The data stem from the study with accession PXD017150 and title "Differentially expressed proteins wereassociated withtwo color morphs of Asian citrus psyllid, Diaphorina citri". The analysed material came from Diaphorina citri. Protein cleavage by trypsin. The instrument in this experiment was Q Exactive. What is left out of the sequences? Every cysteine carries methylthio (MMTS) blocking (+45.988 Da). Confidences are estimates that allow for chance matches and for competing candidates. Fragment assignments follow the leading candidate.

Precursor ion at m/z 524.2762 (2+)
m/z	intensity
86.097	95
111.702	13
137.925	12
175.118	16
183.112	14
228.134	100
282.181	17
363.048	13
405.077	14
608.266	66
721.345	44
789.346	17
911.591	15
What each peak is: 86.097 [imm L/I]; 175.118 [y1]; 228.134 [b2]; 608.266 [y5]; 721.345 [y6]
Top candidate: LNVLANVCR
Reliability: 0.99
Other possibilities: none
PTMs: only the fixed ones; Elemental formula: C43H78N14O12S2; Calculated mass: 1046.5365 Da; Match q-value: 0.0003; Neutral mass: 1046.538 Da; Order taken from the database: L1-N2, A5-C8